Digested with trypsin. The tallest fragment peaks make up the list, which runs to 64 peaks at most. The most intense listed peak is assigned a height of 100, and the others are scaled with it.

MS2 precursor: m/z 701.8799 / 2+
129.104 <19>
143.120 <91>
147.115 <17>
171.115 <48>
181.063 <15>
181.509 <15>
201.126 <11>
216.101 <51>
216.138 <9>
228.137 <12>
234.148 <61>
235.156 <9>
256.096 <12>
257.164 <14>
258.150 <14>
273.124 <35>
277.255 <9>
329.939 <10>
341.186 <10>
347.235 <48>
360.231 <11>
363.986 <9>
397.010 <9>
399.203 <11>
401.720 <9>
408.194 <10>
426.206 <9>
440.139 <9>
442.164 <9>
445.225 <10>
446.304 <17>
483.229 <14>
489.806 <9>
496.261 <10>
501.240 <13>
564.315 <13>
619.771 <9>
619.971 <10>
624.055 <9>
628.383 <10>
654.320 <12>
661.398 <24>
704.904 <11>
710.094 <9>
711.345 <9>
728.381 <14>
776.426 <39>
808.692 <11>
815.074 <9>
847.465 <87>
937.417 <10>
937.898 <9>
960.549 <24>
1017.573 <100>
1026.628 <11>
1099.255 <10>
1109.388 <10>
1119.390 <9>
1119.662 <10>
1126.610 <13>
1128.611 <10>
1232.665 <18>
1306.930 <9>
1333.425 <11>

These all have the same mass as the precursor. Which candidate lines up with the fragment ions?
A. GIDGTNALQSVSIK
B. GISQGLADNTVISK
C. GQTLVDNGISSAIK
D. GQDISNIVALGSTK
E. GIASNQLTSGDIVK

B.

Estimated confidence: 0.99
Fragment annotation:
147.115 y1
234.148 y2
347.235 y3
446.304 y4
661.398 y6
776.426 y7
847.465 y8
960.549 y9
1017.573 y10
1232.665 y12
171.115 b2
258.150 b3
129.104 y1-H2O
216.138 y2-H2O
1128.611 y11-NH3
564.315 y11-H2O²⁺
426.206 b5-NH3
143.120 a2
201.126 int(IS)
216.101 int(SQ)
273.124 int(SQG)